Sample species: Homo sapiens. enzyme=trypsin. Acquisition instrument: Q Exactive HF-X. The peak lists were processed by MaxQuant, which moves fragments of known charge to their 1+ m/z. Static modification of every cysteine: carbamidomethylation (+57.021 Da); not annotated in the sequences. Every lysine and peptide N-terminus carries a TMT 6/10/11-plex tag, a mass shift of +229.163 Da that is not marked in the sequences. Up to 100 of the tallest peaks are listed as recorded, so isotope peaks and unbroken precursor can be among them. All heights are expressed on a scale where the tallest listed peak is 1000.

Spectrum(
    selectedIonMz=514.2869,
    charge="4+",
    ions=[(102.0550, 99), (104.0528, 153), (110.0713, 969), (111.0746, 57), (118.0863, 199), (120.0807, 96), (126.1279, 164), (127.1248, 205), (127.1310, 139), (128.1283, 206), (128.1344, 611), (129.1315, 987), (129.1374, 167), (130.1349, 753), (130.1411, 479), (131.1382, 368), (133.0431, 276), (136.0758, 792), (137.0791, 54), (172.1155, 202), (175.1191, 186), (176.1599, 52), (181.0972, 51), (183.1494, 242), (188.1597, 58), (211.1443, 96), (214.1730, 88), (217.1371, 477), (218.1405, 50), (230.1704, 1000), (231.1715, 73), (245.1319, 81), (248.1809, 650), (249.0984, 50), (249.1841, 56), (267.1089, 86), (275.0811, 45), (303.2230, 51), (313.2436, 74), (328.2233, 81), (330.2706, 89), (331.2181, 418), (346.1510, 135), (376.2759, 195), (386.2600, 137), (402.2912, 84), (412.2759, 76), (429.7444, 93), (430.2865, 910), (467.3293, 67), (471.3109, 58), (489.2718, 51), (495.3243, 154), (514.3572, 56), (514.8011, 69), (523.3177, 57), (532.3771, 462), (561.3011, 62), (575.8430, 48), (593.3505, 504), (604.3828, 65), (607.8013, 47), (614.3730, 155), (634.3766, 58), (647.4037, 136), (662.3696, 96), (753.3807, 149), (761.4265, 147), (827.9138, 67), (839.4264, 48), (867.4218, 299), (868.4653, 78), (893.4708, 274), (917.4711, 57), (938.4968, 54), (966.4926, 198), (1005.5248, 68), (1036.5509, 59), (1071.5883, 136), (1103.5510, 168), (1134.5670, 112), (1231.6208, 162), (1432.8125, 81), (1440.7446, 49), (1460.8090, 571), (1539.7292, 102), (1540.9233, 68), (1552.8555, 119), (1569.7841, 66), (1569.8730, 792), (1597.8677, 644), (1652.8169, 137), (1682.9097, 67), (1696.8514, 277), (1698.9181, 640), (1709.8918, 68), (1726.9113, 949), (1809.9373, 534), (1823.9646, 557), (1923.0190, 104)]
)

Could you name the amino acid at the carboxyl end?
Valine, i.e. V.

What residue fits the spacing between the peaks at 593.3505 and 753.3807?
Delta = 160.0302; match: cysteine (C) with carbamidomethylation (residue mass 160.0306).

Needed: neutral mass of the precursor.
2053.118 Da, the result of (m/z minus 1.00728) times 4.

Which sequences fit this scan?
{"TVYCNVHKHEPLV": "almost certain, 99%"}

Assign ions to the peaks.
mz,ion
102.0550,Imm-E
110.0713,Imm-H
111.0746,Imm-H isotope
118.0863,y1+
126.1279,reporter
127.1248,reporter
127.1310,reporter
128.1283,reporter
128.1344,reporter
129.1315,reporter
129.1374,reporter
130.1349,reporter
130.1411,reporter
131.1382,reporter
133.0431,Imm-C(cam)
136.0758,Imm-Y
137.0791,Imm-Y isotope
183.1494,int. PL-CO
211.1443,int. PL
230.1704,cleaved tag
231.1715,cleaved tag isotope
249.0984,int. HE-H2O
267.1089,int. HE
275.0811,int. CN
303.2230,a1+
328.2233,y3+
331.2181,b1+
402.2912,a2+
412.2759,b2-H2O+
430.2865,b2+
467.3293,int. HK-CO
495.3243,int. HK
593.3505,b3+
753.3807,b4+
761.4265,int. HKHE
839.4264,a5+
867.4218,b5+
938.4968,a6+
966.4926,b6+
1103.5510,b7+
1432.8125,a8+
1460.8090,b8+
1569.8730,a9+
1597.8677,b9+
1698.9181,a10+
1709.8918,b10-NH3+
1726.9113,b10+
1823.9646,b11+

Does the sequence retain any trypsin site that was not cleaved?
The count is 1, after K8.

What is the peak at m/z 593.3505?
m/z: 593.3505 | Ion: b3+ | Description: the first 3 residues (TVY), charge 1+